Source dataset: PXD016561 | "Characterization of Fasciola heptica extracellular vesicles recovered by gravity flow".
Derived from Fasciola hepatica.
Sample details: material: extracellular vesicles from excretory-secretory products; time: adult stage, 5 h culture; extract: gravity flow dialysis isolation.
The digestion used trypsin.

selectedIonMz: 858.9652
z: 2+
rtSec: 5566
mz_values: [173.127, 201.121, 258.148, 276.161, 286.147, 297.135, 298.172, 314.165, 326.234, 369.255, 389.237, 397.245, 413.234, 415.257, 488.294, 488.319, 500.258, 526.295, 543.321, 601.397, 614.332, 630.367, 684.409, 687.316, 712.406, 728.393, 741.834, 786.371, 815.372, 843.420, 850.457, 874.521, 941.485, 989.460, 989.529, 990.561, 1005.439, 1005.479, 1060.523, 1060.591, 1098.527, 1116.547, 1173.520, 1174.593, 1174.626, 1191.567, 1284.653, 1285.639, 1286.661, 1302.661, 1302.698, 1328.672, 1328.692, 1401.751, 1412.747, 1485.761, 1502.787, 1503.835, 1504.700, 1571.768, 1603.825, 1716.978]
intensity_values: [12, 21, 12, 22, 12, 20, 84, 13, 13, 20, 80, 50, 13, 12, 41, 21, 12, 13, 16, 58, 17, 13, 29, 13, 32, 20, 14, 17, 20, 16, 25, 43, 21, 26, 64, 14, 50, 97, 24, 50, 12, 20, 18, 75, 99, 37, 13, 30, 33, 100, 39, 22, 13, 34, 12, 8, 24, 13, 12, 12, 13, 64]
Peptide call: LTTVQNADC[Carbamidomethyl]ILVIEK (99%)
Theoretical neutral mass: 1715.9128 Da | Precursor mass error: +1.8 ppm | Matched intensity: 49% | Cleavages seen: 10 of 14 | Organism: Fasciola hepatica
Ions assigned:
y2-H2O 258.15
b3-H2O 298.17
y3 389.24
b4-H2O 397.25
b4 415.26
b5-NH3 526.30
b5 543.32
y5 601.40
b7 728.39
b8 843.42
parent-NH3(2+) 850.46
y7 874.52
y8 989.53
y9 1060.59
b10-H2O 1098.53
b10 1116.55
y10 1174.63
y11-H2O 1284.65
y11-NH3 1285.64
y11 1302.66
b12 1328.69
y12 1401.75
y13-NH3 1485.76
y13 1502.79
y14 1603.83